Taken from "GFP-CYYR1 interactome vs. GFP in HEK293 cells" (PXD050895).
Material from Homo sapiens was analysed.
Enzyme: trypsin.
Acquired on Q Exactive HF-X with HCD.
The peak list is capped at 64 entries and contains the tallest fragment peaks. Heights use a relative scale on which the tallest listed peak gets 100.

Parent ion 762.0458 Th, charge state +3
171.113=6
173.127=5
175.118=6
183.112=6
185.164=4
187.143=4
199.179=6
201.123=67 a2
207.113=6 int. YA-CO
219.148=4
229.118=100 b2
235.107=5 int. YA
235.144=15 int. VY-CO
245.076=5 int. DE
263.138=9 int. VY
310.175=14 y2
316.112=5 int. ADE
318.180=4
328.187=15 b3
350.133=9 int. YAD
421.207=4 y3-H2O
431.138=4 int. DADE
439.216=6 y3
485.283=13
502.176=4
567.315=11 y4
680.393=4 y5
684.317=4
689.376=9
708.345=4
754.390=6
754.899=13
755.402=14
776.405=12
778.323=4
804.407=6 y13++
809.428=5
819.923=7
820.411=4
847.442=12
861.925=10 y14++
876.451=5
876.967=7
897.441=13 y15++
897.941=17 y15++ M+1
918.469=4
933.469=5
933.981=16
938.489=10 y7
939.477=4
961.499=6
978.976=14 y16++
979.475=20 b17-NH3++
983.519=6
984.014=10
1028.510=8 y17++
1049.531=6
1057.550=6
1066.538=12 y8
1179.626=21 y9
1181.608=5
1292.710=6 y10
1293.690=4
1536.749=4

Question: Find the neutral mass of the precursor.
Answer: Result 2283.116 Da; calc: (m/z − 1.00728) × 3.

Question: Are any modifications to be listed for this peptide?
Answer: None.

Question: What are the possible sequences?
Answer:
1. VEVYADADEILQEEIKEYK (confidence 99%)